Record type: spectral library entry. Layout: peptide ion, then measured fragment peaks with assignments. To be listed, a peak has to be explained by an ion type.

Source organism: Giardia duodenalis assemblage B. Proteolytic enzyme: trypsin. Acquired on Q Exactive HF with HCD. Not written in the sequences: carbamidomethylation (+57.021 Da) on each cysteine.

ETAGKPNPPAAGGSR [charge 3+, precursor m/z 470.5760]
102.056	12 "a(1)",
158.093	8 "y(1)-NH3",
175.120	23 "y(1)",
186.124	21 "int GK",
203.103	11 "a(2)",
212.103	16 "int PN",
213.086	17 "b(2)-H2O",
308.163	24 "y(7)(2+)",
356.691	72 "y(8)(2+)",
376.195	34 "y(4)",
447.231	44 "y(5)",
451.229	11 "int PPAAGG",
518.268	47 "y(6)",
590.315	17 "y(13)(2+)",
615.321	100 "y(7)",
680.337	37 "b(7)-H2O",
698.354	8 "b(7)",
712.374	27 "y(8)",
923.471	25 "y(10)"
Assignment confidence: 99%

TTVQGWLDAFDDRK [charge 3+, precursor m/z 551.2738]
120.081	49 "immonium F",
129.102	19 "y(1)-H2O",
130.087	93 "y(1)-NH3",
147.113	11 "y(1)",
159.092	31 "immonium W",
175.107	93 "a(2)",
185.092	66 "b(2)-H2O",
203.102	70 "b(2)",
216.113	15 "int GW-CO",
228.134	38 "int VQ",
229.118	15 "int LD",
244.108	58 "int GW",
284.160	30 "b(3)-H2O",
285.156	26 "int VQG",
303.214	40 "y(2)",
372.167	26 "int QGW",
418.240	58 "y(3)",
490.244	13 "y(8)(2+)",
533.266	38 "y(4)",
611.796	26 "y(10)(2+)",
666.819	14 "y(11)-H2O(2+)",
667.314	23 "y(11)-NH3(2+)",
680.336	47 "y(5)",
751.372	76 "y(6)",
866.399	100 "y(7)",
979.481	57 "y(8)",
1222.586	50 "y(10)"
Assignment confidence: 99%